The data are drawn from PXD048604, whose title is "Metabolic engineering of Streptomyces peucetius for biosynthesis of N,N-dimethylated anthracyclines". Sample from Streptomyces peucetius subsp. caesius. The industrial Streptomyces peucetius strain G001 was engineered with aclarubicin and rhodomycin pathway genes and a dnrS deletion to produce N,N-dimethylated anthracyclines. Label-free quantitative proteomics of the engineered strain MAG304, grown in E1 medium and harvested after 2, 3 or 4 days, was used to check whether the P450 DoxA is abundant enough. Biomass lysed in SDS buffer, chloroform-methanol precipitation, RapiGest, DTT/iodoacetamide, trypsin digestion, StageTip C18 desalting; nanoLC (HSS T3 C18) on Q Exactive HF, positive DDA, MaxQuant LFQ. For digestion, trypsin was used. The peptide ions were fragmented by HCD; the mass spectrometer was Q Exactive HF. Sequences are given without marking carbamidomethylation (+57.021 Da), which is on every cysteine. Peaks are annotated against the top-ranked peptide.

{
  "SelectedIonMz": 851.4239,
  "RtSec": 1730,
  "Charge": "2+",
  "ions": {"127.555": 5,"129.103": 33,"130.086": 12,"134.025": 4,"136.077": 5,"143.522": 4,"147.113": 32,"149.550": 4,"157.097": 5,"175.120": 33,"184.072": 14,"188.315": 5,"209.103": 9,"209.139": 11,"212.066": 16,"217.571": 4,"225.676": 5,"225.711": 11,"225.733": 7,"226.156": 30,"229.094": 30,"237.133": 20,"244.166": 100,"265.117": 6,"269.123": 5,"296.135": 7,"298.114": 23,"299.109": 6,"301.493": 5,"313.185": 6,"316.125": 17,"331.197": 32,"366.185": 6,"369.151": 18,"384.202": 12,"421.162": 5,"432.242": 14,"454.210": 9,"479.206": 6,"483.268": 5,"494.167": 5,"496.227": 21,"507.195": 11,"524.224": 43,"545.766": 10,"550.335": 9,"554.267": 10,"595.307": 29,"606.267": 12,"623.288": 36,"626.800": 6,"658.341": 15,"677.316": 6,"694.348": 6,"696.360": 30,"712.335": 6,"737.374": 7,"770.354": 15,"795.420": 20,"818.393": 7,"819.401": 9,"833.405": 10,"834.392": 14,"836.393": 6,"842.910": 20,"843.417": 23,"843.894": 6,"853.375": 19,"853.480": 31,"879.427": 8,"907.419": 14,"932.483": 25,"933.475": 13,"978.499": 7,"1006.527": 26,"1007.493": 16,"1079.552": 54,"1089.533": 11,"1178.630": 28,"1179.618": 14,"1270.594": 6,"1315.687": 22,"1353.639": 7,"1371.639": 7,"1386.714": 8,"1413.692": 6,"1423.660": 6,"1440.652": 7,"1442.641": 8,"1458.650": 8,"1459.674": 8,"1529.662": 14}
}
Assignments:
ion	m/z
y1-18	129.103
y1-17	130.086
imm(Y)	136.077
y1	147.113
internal-AH	209.103
internal-HV-28	209.139
b2-17	212.066
y2-18	226.156
b2	229.094
internal-HV	237.133
y2	244.166
internal-TY	265.117
internal-SAH	296.135
b3-18	298.114
y3-18	313.185
b3	316.125
y3	331.197
b4-18	369.151
internal-HVF	384.202
y4	432.242
b8(2+)	454.210
internal-VFHV	483.268
a5	496.227
b5-17	507.195
b5	524.224
b10-17(2+)	545.766
b10(2+)	554.267
y5	595.307
b6-17	606.267
b6	623.288
b11-18(2+)	626.800
y11(2+)	658.341
b12-18(2+)	677.316
y6	696.360
y13(2+)	737.374
b7	770.354
y7	795.420
parent-17(2+)	842.910
parent-17(2+) 13C	843.417
b8	907.419
y8	932.483
y9	1079.552
b10-18	1089.533
y10	1178.630
b11	1270.594
y11	1315.687
b12-18	1353.639
b12	1371.639
y12	1386.714
b13-18	1440.652
b13	1458.650
Rank 1: NNSAHVFHVTYTSPK, confident
Chemical formula: C76H112N22O23
Explained intensity: 71%
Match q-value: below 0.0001